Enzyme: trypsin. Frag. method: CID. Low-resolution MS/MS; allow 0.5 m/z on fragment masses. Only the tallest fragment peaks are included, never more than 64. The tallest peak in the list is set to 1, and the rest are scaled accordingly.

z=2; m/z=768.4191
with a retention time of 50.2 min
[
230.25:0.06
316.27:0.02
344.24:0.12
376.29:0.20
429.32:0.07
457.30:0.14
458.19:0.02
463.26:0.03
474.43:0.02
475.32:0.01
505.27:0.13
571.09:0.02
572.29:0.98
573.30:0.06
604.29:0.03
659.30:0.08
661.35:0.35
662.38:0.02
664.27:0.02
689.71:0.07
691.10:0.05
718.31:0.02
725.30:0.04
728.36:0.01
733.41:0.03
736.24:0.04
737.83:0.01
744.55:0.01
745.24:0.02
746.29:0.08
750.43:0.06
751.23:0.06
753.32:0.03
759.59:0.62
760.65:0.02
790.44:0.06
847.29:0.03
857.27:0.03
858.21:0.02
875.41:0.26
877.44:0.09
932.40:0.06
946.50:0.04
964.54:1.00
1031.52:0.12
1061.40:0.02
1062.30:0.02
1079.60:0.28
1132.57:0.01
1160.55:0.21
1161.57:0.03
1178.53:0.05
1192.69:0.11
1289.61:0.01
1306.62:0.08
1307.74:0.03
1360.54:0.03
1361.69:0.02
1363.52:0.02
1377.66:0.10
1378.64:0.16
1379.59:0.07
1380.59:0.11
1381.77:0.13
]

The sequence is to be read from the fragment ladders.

Precursor at m/z 768.4191 and 2+, hence neutral mass 1534.824 Da.

y ladder from the C-terminus, baseline water + proton = 19.018:
y1 376.29: +357.27 = K(+229.16)
y2 505.27: +128.98 = E
y3 604.29: +99.02 = V
y4 661.35: +57.06 = G
y5 790.44: +129.09 = E
y6 877.44: +87.00 = S
y7 964.54: +87.10 = S
y8 1079.60: +115.06 = D
y9 1192.69: +113.09 = L/I
MH+ minus the last y ion: 343.14 = N with the terminal +229.16

Start at 1.007 (a proton) and follow the b series from the N-terminus:
b1 344.24: +343.23 = N with the terminal +229.16
b2 457.30: +113.06 = L/I
b3 572.29: +114.99 = D
b4 659.30: +87.01 = S
b5 746.29: +86.99 = S
b6 875.41: +129.12 = E
b7 932.40: +56.99 = G
b8 1031.52: +99.12 = V
b9 1160.55: +129.03 = E
From the final b ion to the whole peptide (MH+ minus water): 357.27 = K(+229.16)

Spectrum assigned to [+229.1629]-NIDSSEGVEK[+229.1629] (calc. 1534.824 Da). The steps do not tell L from I, so the letters chosen there are not shown by the ladders.

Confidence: 99%
Identified fragments:
mz,ion
316.27,a1
344.24,b1
376.29,y1
429.32,a2
457.30,b2
458.19,b2 isotope
505.27,y2
572.29,b3
573.30,b3 isotope
604.29,y3
659.30,b4
661.35,y4
662.38,y4 isotope
728.36,b5-H2O
746.29,b5
759.59,precursor-H2O 2+
790.44,y5
857.27,b6-H2O
858.21,b6-H2O isotope
875.41,b6
877.44,y6
932.40,b7
946.50,y7-H2O
964.54,y7
1031.52,b8
1079.60,y8
1160.55,b9
1161.57,b9 isotope
1192.69,y9